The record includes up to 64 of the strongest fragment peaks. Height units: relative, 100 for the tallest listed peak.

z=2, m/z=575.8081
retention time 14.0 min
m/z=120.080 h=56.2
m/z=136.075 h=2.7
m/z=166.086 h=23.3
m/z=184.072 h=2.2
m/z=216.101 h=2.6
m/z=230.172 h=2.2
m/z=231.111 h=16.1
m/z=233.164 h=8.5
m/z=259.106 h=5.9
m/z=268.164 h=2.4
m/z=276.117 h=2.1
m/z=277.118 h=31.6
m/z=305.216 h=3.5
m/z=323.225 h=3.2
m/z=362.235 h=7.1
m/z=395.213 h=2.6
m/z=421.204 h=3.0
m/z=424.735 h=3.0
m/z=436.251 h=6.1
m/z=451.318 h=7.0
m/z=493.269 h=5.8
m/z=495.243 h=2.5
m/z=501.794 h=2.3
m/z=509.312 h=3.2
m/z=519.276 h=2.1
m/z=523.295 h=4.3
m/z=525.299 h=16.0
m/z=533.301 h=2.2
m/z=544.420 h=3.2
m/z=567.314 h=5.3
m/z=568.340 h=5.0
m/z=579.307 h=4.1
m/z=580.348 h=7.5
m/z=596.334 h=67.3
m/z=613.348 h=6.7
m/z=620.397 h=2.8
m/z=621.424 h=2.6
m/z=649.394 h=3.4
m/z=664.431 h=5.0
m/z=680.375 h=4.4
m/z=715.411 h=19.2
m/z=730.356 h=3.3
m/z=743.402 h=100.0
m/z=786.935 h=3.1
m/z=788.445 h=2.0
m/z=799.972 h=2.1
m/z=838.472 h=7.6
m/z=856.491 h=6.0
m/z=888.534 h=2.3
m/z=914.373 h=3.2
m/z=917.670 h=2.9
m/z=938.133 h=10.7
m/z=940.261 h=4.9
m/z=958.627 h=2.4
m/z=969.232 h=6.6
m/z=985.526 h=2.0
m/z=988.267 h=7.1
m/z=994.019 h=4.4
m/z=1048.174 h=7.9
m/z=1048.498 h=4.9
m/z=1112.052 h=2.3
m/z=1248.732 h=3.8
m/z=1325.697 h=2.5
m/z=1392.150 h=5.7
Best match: (+304.21)-GFAYIEF
Estimated probability: 0.95
Modified residues: a TMTpro tag on the N-terminus | Formula: C51[13C]7H80N8[15N]2O14 | Share of listed intensity explained: 48% | Precursor neutral mass: 1149.602 Da | Peptide ends: one end was not made by the enzyme | Order not shown by the fragments: none
Annotated peaks: 120.080 (imm. F) | 136.075 (imm. Y) | 166.086 (y1) | 277.118 (y2-18) | 305.216 (cleaved tag) | 362.235 (b1) | 509.312 (b2) | 580.348 (b3) | 715.411 (a4) | 743.402 (b4) | 838.472 (b5-18) | 856.491 (b5) | 985.526 (b6)

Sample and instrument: Sample source (organism): Homo sapiens. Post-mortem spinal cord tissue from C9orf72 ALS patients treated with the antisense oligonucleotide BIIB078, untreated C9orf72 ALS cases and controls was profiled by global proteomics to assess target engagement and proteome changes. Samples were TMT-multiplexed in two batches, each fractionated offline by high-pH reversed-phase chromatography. Sample conditions: run type: fraction series; material: spinal cord tissue; extract: high-pH reversed-phase peptide fraction; fraction: 86. For digestion, trypsin was used. Tandem mass spectra were obtained on Orbitrap Astral by means of HCD fragmentation.